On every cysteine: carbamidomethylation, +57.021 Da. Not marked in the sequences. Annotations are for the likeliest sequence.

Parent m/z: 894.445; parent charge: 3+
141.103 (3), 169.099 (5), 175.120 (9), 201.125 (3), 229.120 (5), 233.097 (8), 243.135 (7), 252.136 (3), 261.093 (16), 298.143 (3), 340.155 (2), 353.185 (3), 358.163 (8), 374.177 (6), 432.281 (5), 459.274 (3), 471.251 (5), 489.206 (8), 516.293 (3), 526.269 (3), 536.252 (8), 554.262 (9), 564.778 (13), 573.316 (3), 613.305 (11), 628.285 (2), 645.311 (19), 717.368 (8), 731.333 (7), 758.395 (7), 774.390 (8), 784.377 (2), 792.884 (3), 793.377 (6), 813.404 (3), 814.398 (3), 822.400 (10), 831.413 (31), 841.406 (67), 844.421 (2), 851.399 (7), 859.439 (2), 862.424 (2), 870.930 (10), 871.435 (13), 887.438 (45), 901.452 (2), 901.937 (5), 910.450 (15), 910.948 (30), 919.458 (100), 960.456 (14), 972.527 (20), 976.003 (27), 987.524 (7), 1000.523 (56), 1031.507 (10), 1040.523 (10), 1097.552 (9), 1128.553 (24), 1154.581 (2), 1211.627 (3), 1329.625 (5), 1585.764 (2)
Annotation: 175.120: y1; 987.524: y12; 822.400: y20(2+); 870.930: y21(2+); 919.458: y22(2+); 976.003: y23(2+); 1040.523: y24(2+); 1154.581: y26(2+); 261.093: b2; 374.177: b3; 489.206: b4; 731.333: b6; 844.421: b7; 813.404: y20-H2O(2+); 862.424: y21-NH3(2+); 910.450: y22-H2O(2+); 910.948: y22-NH3(2+); 1031.507: y24-H2O(2+); 233.097: a2; 252.136: internal-PPG; 298.143: internal-PAE; 340.155: internal-ELD-H2O; 353.185: internal-PPGT; 358.163: internal-ELD; 471.251: internal-ELDL; 871.435: y21(2+) 13C
Top hit: MELDLELPPGTGGSPAEGGGSGGGGGLRR
Certainty: fairly confident, 90%
PTMs: none | Observed mass: 2680.313 Da | Order not shown by the fragments: M1-E2, G10-E17, G18-R28

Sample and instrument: Derived from Homo sapiens. Digested with trypsin. Which fragmentation method? HCD.